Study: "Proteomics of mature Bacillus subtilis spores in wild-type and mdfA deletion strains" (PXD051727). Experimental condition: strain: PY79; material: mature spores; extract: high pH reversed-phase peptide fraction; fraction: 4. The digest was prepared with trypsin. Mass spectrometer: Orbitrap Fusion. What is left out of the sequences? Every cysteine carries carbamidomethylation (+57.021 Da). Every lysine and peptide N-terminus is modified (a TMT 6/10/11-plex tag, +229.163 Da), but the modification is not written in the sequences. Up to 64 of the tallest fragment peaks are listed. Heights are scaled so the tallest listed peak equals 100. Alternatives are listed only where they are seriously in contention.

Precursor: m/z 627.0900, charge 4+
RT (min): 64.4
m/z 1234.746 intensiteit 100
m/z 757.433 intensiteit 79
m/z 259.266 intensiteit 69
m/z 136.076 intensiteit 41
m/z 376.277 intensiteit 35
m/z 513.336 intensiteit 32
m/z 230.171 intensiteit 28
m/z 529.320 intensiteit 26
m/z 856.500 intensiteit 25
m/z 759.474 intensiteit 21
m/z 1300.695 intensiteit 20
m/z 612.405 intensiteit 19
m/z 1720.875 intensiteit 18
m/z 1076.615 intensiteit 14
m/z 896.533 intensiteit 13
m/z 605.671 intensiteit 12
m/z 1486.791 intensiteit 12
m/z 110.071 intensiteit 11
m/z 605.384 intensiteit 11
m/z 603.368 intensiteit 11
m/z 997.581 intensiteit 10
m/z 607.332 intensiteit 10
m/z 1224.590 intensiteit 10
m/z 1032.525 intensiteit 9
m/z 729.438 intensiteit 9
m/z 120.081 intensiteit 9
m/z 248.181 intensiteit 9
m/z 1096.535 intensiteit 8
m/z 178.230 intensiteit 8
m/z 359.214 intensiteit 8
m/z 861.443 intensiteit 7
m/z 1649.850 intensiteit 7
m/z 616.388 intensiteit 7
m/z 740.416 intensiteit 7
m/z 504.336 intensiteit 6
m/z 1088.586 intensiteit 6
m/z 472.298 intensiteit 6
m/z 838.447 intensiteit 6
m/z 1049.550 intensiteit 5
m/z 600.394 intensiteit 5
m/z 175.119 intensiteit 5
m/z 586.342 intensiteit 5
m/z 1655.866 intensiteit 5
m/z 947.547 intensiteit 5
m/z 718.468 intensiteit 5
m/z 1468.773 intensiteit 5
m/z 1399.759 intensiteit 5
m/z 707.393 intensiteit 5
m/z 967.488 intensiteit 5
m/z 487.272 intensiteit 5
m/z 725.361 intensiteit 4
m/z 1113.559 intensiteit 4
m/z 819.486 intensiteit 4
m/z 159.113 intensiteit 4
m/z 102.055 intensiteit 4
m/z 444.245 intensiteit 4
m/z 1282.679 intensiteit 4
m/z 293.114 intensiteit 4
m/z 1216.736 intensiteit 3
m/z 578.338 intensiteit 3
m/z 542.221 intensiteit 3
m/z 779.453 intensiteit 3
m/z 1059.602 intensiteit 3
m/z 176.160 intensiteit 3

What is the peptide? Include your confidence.
ELGVEVYSVSTDTHFVHK - 99%

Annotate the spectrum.
376.277 (y1), 513.336 (y2), 612.405 (y3), 759.474 (y4), 896.533 (y5), 997.581 (y6), 607.332 (y8++), 1300.695 (y9), 1399.759 (y10), 1486.791 (y11), 1649.850 (y12), 359.214 (b1), 472.298 (b2), 529.320 (b3), 757.433 (b5), 856.500 (b6), 1282.679 (y9-H2O), 1468.773 (y11-H2O), 1088.586 (b8-H2O), 729.438 (a5), 102.055 (imm. E), 110.071 (imm. H), 120.081 (imm. F), 136.076 (imm. Y), 230.171 (whole tag)

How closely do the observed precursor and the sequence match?
The mass error is -0.3 ppm, as the calculated m/z is 627.0902.

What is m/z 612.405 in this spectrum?
m/z 612.405 = y3; the last 3 residues (VHK), charge 1+.